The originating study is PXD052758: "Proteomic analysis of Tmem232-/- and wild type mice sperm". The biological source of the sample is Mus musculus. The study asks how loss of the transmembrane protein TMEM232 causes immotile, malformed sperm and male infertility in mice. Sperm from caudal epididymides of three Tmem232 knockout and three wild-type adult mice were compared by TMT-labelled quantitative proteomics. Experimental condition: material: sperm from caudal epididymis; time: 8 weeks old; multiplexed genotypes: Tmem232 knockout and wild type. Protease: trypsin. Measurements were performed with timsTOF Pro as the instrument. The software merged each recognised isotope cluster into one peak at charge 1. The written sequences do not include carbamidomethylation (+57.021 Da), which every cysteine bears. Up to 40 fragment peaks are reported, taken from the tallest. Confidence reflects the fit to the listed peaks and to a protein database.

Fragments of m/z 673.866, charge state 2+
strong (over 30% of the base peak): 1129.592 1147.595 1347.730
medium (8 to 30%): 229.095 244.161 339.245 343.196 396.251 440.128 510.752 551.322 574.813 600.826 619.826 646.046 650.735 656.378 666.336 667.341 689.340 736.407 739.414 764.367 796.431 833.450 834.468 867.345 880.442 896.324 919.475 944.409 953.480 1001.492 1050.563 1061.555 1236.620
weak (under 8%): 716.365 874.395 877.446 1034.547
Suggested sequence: AKPGLVDDFEKK
How sure: 99%
Formula: C61H99N15O19
Calculated mass: 1345.7242 Da
Intensity explained: 35%
Cleavages seen: 6 of 11
From protein: ATP synthase peripheral stalk subunit d, mitochondrial (Atp5pd, Q9DCX2)
Protein positions: 62-73
Species: Mus musculus
Peptide ends: one end was not made by the enzyme
Marked peaks: 551.322: y4, 666.336: y5 +D, 880.442: y7 +VD, 1050.563: y9 +GL, 1147.595: y10 +P, 796.431: b8, 600.826: b11^2 +FEK, 1129.592: y10-H2O